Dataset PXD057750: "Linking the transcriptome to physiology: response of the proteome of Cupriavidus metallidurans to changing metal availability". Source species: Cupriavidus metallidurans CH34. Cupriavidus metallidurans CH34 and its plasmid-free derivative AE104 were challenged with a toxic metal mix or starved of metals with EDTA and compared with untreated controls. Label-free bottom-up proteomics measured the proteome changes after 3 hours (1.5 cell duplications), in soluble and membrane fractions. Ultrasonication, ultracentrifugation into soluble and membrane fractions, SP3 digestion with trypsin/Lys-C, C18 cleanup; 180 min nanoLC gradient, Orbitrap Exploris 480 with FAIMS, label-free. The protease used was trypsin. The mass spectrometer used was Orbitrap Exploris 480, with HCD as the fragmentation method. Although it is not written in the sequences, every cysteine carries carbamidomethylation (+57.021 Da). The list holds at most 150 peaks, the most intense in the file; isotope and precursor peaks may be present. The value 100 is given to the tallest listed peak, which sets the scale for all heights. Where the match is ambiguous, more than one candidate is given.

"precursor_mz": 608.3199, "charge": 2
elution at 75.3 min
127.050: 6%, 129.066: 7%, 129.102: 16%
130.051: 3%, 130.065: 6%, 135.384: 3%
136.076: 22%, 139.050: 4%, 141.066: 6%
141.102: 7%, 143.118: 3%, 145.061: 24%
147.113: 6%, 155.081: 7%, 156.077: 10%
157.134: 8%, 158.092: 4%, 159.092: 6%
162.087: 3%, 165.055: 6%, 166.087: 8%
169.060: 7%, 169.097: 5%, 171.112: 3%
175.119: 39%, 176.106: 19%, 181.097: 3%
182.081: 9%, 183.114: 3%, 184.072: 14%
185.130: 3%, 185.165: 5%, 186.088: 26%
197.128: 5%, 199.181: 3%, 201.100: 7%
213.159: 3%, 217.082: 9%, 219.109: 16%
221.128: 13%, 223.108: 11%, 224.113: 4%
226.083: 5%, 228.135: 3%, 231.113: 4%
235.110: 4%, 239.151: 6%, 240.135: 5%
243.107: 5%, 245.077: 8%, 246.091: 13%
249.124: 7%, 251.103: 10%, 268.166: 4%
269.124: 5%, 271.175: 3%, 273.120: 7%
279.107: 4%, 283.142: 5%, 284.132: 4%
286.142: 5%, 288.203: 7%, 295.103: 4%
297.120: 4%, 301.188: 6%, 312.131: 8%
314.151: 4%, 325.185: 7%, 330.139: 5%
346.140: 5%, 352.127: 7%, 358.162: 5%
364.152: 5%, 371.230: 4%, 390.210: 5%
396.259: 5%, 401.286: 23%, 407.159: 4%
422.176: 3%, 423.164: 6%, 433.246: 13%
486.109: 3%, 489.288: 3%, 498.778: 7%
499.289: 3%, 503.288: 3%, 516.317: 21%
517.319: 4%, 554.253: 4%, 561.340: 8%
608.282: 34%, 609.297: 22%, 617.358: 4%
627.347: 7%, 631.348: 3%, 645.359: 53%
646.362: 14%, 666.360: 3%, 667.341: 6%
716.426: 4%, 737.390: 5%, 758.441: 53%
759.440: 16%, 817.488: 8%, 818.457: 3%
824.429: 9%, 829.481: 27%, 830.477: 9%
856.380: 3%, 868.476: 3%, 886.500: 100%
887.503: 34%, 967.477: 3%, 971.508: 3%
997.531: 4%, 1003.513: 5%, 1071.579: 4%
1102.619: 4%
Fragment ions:
175.119: y1+ +R
288.203: y2+ +L
401.286: y3+ +I
516.317: y4+ +D
645.359: y5+ +E
758.441: y6+ +I
829.481: y7+ +A
886.500: y8+ +G
1071.579: y10+ +GQ
145.061: b2+ +GS
330.139: b4+ +GQ
158.092: y1-NH3+
271.175: y2-NH3+
499.289: y4-NH3+
627.347: y5-H2O+
997.531: y9-NH3+
498.778: y9-H2O++
127.050: b2-H2O+
184.072: b3-H2O+
312.131: b4-H2O+
554.253: b7-NH3+
129.066: int GA
157.134: int AI-CO
185.130: int AI
186.088: int GQ
217.082: int ED-CO
243.107: int GQG
245.077: int ED
273.120: int SGQ
358.162: int IED
517.319: y4+ isotope
646.362: y5+ isotope
759.440: y6+ isotope
830.477: y7+ isotope
887.503: y8+ isotope
Putative peptide: GSGQGAIEDILR
Confidence in the match: near certain
Mods: none
Theoretical neutral mass: 1214.6255 Da
Error: -0.2 ppm
Source protein: DNA polymerase III subunit alpha (dnaE, Q1LQD6)
Position in protein: 852-863
Protein's organism: Cupriavidus metallidurans
Order not shown by the fragments: G1-S2, G3-Q4